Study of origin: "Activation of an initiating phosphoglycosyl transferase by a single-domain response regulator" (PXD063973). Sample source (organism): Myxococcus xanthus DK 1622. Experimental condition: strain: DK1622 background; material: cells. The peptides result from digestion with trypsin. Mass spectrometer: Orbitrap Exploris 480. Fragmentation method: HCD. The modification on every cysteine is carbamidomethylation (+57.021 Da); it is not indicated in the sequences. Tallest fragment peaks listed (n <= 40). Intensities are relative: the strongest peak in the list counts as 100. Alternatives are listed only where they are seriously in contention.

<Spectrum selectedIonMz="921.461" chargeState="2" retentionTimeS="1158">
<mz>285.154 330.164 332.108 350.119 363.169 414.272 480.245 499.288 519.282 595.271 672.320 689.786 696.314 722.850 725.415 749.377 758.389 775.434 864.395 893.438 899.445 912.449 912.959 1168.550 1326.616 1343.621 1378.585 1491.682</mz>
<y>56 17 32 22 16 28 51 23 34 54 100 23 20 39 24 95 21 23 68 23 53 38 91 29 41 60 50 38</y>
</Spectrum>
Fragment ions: 519.282 [y4] | 749.377 [y6 +TE] | 864.395 [y7 +D] | 1343.621 [y12] | 672.320 [y12++] | 722.850 [y13++ +T] | 285.154 [b3 +VNA] | 499.288 [b5 +IT] | 1326.616 [y12-NH3] | 912.449 [parent-H2O++] | 912.959 [parent-NH3++] | 332.108 [int DDT] | 480.245 [int PGPID] | 595.271 [int PGPIDD]
Sequence: VNAITPGPIDDTEGMRR (prob. 0.90)
PTMs: none | Monoisotopic mass: 1840.9101 Da | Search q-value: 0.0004 | From protein: Oxidoreductase, short chain dehydrogenase/reductase family (MXAN_5838, Q1D048) | Location: 185-201 | Taxon: Myxococcus xanthus | Observed mass: 1840.907 Da